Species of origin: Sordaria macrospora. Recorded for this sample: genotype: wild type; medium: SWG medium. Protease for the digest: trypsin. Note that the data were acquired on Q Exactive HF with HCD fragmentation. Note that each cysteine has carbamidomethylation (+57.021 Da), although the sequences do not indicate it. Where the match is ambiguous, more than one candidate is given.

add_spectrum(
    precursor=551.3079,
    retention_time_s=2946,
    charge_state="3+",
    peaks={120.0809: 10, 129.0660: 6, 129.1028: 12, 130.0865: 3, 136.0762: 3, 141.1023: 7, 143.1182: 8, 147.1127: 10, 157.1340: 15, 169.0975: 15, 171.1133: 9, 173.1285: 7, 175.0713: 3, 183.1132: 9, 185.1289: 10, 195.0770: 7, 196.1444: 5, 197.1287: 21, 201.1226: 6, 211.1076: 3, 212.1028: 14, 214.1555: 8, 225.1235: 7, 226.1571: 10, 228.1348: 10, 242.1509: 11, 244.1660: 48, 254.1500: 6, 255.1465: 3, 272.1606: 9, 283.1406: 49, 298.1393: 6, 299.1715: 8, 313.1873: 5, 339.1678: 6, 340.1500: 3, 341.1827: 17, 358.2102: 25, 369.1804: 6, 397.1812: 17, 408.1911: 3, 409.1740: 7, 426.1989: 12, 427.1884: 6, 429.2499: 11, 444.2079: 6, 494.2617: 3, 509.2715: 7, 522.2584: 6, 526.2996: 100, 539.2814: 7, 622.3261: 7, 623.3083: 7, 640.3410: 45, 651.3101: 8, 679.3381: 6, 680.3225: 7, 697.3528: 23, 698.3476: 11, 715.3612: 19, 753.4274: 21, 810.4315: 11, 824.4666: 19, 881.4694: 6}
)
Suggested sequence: QIDSITGLALNPANPK
P(correct): 99%
Modified residues: none
Theoretical neutral mass: 1650.8941 Da
Precursor error: +4.7 ppm
Intensity explained: 84%
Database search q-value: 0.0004
Species: Sordaria macrospora
Fragment ions: y1 at 147.1127 | y2 at 244.1660 | y3 at 358.2102 | y4 at 429.2499 | y5 at 526.2996 | y6 at 640.3410 | y7 at 753.4274 | y8 at 824.4666 | b2 at 242.1509 | b4 at 444.2079 | b7 at 715.3612 | y1-H2O at 129.1028 | y1-NH3 at 130.0865 | y2-H2O at 226.1571 | y3-NH3 at 341.1827 | y5-NH3 at 509.2715 | y6-NH3 at 623.3083 | b2-NH3 at 225.1235 | b3-H2O at 339.1678 | b3-NH3 at 340.1500 | b4-H2O at 426.1989 | b4-NH3 at 427.1884 | b5-H2O at 539.2814 | b7-H2O at 697.3528 | b7-NH3 at 698.3476 | b8-H2O at 810.4315 | b9-H2O at 881.4694 | a2 at 214.1555 | int. PA-CO at 141.1023 | int. GL-CO at 143.1182 | int. LA-CO at 157.1340 | int. PA at 169.0975 | int. GL at 171.1133 | int. SI-CO at 173.1285 | int. SI-H2O at 183.1132 | int. LA at 185.1289 | int. SI at 201.1226 | int. NP at 212.1028 | int. LN at 228.1348 | int. ITG-H2O at 254.1500 | int. ITG at 272.1606 | int. NPA at 283.1406 | int. ALN at 299.1715 | int. NPAN at 397.1812